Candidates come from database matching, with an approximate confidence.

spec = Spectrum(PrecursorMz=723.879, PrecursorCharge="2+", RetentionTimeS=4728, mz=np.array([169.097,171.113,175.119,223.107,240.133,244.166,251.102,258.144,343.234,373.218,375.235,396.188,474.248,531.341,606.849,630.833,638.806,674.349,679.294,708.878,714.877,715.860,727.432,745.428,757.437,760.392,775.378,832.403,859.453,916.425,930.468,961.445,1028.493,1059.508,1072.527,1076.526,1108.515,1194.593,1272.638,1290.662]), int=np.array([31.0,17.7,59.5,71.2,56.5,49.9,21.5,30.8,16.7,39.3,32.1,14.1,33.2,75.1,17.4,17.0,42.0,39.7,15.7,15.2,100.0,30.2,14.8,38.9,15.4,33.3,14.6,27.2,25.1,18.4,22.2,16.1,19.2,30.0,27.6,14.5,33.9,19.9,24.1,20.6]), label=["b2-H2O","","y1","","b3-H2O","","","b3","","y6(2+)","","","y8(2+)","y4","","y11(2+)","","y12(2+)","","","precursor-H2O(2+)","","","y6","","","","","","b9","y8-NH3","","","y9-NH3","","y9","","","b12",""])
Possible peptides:
  VSALESDVDSLRR	very strong, 99%
Intensity explained: 51%; Bond coverage: 8 of 12; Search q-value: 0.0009; Protein: Peptidoglycan associated lipoprotein (pal, O67903); Location: 68-80; Species: Aquifex aeolicus; Residues whose order the peaks leave open: S6-D7, V8-D9, S10-R12

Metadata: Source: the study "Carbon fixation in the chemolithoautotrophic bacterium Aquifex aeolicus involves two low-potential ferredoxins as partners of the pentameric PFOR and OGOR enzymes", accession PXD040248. Taxonomy: Aquifex aeolicus. The sample: strain: VF5; material: cells; medium: SME mineral medium with thiosulfate under H2/CO2; time: late exponential phase; extract: total protein extract (5% SDS), S-Trap digestion. The proteins had been digested by trypsin. Mass spectrometer Q Exactive, fragmentation HCD.